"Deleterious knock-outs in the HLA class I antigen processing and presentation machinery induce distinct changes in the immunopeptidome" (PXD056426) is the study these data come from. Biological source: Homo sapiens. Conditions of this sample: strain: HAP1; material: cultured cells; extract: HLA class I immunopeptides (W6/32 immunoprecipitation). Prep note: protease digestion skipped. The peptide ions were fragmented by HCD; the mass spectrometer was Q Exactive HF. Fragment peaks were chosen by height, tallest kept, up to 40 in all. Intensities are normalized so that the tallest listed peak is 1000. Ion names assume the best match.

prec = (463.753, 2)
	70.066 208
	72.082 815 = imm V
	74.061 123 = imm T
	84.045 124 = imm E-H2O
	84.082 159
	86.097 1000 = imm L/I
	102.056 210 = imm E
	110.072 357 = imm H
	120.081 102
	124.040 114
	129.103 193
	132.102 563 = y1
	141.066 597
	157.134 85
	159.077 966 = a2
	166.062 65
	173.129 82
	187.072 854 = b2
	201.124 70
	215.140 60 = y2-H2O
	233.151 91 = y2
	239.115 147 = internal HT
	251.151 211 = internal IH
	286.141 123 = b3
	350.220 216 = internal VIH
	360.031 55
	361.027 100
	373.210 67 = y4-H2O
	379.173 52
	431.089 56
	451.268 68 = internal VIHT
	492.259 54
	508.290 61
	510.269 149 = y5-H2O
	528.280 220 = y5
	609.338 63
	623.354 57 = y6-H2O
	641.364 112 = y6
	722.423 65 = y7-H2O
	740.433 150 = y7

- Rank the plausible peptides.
  GEVIHTGTL, 99%

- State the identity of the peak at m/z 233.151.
  m/z 233.151, ion y2, the last 2 residues (TL), charge 1+.

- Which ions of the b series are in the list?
  b2 and b3.